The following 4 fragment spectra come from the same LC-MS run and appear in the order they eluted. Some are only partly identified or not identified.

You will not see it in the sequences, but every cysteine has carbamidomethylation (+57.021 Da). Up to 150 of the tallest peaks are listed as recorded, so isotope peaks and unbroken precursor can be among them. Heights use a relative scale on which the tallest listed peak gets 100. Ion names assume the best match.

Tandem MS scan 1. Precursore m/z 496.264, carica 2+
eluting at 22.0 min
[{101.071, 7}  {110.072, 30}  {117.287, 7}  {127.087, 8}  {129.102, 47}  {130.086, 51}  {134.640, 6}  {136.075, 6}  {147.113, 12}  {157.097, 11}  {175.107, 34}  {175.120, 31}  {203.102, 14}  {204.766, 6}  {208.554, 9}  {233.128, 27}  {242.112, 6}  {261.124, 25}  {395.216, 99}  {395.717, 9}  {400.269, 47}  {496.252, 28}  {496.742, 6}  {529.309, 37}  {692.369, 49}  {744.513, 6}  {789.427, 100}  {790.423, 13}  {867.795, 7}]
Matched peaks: 789.427 y(6), 395.216 y(6)²⁺, 692.369 y(5), 400.269 y(3), 529.309 y(4), 175.107 a(2), 175.120 y(1), 233.128 int. PY-CO, 261.124 int. PY, 203.102 b(2), 790.423 y(6) isotope, 395.717 y(6)²⁺ isotope, 136.075 immonium Y
Possible sequences:
1. TTPYEPKR (0.99)
Modifications: none | Protein: Dihydropyrimidine dehydrogenase [NADP(+)] (DPYD, Q12882) | Precursor neutral mass: 990.513 Da | Residues whose order the peaks leave open: P6-K7

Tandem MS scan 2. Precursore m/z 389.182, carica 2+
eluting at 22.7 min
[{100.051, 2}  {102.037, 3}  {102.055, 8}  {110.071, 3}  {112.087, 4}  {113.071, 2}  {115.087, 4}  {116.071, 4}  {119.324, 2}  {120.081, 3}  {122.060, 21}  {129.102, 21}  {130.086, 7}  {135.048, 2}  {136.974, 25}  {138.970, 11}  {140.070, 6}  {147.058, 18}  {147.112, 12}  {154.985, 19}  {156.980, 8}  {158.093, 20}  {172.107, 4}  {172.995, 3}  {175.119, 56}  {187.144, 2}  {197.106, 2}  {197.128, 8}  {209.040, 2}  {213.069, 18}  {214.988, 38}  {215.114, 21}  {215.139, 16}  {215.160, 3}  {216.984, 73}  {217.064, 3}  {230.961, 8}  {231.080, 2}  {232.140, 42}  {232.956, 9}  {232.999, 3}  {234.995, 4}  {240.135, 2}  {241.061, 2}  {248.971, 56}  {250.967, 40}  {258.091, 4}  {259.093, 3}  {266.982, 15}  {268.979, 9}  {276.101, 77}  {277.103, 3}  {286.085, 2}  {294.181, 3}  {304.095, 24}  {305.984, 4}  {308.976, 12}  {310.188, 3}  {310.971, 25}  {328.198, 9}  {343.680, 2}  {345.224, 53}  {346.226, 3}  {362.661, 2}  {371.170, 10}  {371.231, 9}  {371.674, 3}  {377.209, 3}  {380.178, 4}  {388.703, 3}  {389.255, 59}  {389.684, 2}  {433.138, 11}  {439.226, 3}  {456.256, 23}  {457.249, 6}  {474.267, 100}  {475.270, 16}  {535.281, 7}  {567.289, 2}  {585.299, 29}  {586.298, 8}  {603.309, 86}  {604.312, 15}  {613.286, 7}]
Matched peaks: none
Possible sequences: unknown
Precursor neutral mass: 776.349 Da

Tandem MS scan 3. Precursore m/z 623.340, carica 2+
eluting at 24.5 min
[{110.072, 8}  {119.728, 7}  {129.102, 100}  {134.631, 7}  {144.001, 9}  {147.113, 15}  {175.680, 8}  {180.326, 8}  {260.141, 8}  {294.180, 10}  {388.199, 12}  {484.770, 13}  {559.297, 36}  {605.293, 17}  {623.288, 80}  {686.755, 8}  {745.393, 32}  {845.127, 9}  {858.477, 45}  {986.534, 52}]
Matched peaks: 986.534 y(9), 858.477 y(8), 745.393 y(7), 484.770 y(9)-H2O²⁺, 388.199 b(3), 260.141 b(2)
Possible sequences:
1. MKQLANQTVGR (0.90)
Modifications: none | Protein: Rho GTPase-activating protein 17 (ARHGAP17, Q68EM7) | Precursor neutral mass: 1244.665 Da | Residues whose order the peaks leave open: M1-K2, A5-R11

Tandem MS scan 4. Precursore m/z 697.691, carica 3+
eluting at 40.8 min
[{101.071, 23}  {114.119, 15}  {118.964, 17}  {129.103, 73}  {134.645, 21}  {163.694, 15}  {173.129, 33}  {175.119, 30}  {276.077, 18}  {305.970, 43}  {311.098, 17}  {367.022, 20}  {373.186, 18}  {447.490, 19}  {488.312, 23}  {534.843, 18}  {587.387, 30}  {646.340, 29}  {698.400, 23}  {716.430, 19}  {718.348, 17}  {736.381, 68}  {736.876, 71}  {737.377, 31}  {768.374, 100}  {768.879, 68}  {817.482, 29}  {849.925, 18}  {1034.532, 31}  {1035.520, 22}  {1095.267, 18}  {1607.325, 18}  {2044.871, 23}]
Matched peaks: 768.374 y(13)²⁺, 736.381 y(13)-CH4SO²⁺, 768.879 y(13)²⁺ isotope, 173.129 a(2), 1034.532 y(9), 175.119 y(1), 587.387 y(5), 646.340 y(11)²⁺, 817.482 y(7), 101.071 immonium Q, 488.312 y(4), 716.430 y(6)
Possible sequences:
1. VTQNLPM[Oxidation]KEGCTEVSLLR (0.90)
Modifications: oxidation on M7 | Protein: Heterogeneous nuclear ribonucleoprotein U-like protein 2 (HNRNPUL2, Q1KMD3) | Precursor neutral mass: 2090.051 Da | Residues whose order the peaks leave open: V1-L5, P6-M7, K8-E9, G10-C11, S15-L17

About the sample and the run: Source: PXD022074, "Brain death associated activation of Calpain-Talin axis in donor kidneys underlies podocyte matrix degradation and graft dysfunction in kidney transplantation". The specimen is from Homo sapiens. Sample conditions: run type: fraction series; material: kidney cortex biopsy, pooled; fraction: gel slice 07. Enzymatic digestion was performed using trypsin. Data were collected on Q Exactive HF.